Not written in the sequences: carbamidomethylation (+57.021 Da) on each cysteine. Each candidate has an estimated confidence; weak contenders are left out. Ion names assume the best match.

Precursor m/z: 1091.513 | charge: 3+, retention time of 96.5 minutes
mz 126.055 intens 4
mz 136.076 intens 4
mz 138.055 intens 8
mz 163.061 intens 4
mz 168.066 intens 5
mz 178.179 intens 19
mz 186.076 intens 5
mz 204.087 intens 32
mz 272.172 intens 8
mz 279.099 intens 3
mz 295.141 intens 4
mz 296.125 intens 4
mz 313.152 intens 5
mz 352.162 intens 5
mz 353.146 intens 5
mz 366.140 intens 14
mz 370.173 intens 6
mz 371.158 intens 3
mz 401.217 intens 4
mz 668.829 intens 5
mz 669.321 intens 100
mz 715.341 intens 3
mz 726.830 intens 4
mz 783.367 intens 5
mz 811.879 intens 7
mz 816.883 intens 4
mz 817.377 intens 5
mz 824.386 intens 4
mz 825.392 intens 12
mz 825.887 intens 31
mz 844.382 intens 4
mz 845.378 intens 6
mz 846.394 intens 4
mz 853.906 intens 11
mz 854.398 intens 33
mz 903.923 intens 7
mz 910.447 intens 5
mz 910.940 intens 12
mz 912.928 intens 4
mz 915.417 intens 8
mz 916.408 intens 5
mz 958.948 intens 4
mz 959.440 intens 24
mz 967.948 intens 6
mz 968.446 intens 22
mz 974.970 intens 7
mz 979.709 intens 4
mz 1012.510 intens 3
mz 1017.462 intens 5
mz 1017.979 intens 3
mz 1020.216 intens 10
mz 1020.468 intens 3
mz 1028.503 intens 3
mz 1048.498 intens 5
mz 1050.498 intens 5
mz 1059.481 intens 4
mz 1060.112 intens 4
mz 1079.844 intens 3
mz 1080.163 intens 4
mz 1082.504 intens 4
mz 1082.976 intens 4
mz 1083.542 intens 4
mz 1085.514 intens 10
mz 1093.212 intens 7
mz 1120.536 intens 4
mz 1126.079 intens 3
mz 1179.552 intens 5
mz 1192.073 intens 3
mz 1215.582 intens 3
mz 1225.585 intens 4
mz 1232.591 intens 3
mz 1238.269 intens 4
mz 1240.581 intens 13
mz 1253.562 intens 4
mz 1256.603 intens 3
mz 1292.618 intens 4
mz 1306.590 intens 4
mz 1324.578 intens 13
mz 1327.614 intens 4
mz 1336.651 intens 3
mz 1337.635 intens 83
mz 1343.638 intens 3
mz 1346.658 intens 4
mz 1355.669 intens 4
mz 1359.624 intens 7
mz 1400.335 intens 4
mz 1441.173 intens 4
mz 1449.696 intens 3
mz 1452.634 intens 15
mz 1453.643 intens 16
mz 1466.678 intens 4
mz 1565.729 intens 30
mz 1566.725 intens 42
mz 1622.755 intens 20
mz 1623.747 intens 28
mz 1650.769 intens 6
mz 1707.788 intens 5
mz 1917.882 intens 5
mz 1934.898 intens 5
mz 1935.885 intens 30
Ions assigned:
mz,ion
272.172,y2
401.217,y3
715.341,y6
844.382,y7
915.417,y8
1028.503,y9
1240.581,y11
1337.635,y12
669.321,y12++
1466.678,y13
1650.769,y15
825.887,y15++
1707.788,y16
854.398,y16++
910.940,y17++
974.970,y18++
1441.173,y26++
279.099,b2
824.386,b7
1253.562,b10
1324.578,b11
1452.634,b12
726.830,b12++
1565.729,b13
783.367,b13++
1622.755,b14
811.879,b14++
903.923,b16++
1935.885,b17
968.446,b17++
1179.552,b21++
816.883,y15-H2O++
817.377,y15-NH3++
1306.590,b11-H2O
1917.882,b17-H2O
959.440,b17-H2O++
1085.514,prec-H2O+++
371.158,int GPSQ[Deamidated]
136.076,Imm-Y
1453.643,b12 iso1
1566.725,b13 iso1
1623.747,b14 iso1
Interpretation: DYLGDFIEHYAQLGPSQ[Deamidated]PPDLAQ[Deamidated]AQDEPR [95%]
PTMs: deamidation on Q17 and deamidation on Q23; Elemental formula: C145H210N36O51; Residues whose order the peaks leave open: D1-Y2, G4-I7, E8-Y10, P15-S16, P19-D20, A24-D26, P28-R29

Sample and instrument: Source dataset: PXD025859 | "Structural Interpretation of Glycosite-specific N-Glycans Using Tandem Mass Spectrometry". Enzyme: trypsin. Instrument = Orbitrap Fusion Lumos; fragmentation = HCD.